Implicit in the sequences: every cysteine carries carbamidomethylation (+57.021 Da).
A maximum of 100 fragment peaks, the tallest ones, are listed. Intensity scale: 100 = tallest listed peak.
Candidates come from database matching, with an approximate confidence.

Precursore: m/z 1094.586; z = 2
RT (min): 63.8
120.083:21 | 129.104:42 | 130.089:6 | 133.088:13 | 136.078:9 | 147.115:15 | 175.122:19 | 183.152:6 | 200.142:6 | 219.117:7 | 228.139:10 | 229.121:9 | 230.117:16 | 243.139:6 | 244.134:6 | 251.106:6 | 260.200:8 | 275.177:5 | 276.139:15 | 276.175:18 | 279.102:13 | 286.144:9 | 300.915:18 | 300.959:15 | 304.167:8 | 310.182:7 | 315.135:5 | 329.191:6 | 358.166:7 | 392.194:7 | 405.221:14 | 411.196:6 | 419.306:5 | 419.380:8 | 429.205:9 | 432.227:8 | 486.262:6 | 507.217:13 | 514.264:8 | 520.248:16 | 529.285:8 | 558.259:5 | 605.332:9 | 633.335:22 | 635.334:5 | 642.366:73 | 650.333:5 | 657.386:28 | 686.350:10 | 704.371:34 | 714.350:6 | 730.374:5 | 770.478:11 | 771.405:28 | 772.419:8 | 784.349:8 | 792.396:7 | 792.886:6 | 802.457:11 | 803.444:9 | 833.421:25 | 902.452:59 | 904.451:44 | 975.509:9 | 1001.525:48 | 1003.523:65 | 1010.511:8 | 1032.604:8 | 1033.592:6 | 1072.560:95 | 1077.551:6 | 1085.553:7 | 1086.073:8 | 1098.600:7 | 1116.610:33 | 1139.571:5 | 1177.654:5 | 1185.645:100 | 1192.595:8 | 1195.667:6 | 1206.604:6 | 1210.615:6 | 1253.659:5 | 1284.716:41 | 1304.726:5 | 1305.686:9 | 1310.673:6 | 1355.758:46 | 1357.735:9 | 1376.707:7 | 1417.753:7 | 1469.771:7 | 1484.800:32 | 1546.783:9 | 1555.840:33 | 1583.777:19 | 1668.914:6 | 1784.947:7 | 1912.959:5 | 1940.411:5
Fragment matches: 175.122 -> y1 +R, 304.167 -> y2 +E, 432.227 -> y3 +Q, 642.366 -> y5 +PI, 771.405 -> y6 +E, 902.452 -> y7 +M, 1001.525 -> y8 +V, 1072.560 -> y9 +A, 1185.645 -> y10 +I, 1284.716 -> y11 +V, 1355.758 -> y12 +A, 1484.800 -> y13 +E, 1555.840 -> y14 +A, 1668.914 -> y15 +L, 276.175 -> b2 +FK, 405.221 -> b3 +E, 520.248 -> b4 +D, 633.335 -> b5 +L, 704.371 -> b6 +A, 833.421 -> b7 +E, 904.451 -> b8 +A, 1003.523 -> b9 +V, 1116.610 -> b10 +I, 1417.753 -> b13 +AVM, 1098.600 -> b10-H2O, 1086.073 -> precursor-NH3^2+, 229.121 -> int. DL, 358.166 -> int. EDL, 429.205 -> int. EDLA, 486.262 -> int. KEDL, 120.083 -> Imm-F
Matches:
1. FKEDLAEAVIAVMEPIQER (99%)
Share of listed intensity explained: 61%
Bonds covered: 16 of 18
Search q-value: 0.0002
Protein's organism: Carnobacterium maltaromaticum
Observed mass: 2187.157 Da

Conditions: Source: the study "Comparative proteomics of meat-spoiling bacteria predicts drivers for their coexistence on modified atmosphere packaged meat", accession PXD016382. The sample: material: bacterial cells; medium: meat simulation medium; time: exponential growth phase. For digestion, trypsin was used. Fragmentation by HCD; spectra measured on Q Exactive HF-X.